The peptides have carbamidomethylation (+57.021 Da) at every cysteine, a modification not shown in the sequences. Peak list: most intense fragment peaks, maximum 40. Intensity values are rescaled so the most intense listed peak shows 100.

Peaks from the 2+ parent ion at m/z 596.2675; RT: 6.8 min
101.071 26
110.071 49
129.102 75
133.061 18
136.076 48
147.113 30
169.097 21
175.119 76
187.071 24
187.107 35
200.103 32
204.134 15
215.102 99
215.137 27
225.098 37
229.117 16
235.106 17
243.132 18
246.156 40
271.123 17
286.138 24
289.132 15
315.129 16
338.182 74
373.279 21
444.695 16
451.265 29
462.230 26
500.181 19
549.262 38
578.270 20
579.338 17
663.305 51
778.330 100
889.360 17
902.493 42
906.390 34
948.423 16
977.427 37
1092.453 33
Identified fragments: 778.330: y7, 215.102: b2, 175.119: y1, 663.305: y6, 246.156: y2, 549.262: y5, 977.427: y9, 187.107: a2, 906.390: y8, 1092.453: y10, 200.103: internal AQ, 101.071: imm Q, 462.230: y4, 286.138: b3, 187.071: internal DA, 889.360: y8-NH3, 444.695: y8-H2O++, 315.129: internal DAQ
Leading candidate: VDAQDNSSEAR - 99%
Formula: C45H74N16O22
Error: +3.4 ppm
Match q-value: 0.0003
Protein: Vesicle-associated protein 1-2 (PVA12, Q9SHC8)
Residues: 168-178
Species: Arabidopsis thaliana
Precursor neutral mass: 1190.520 Da
Order not shown by the fragments: S8-E9

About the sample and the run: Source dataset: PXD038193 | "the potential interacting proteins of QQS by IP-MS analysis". organism=Arabidopsis thaliana. Conditions of this sample: material: anthers; time: flower stage 12-15; genotype: wild type; extract: anti-FLAG immunoprecipitation. For digestion, trypsin was used. Instrument: LTQ (fragmentation by HCD).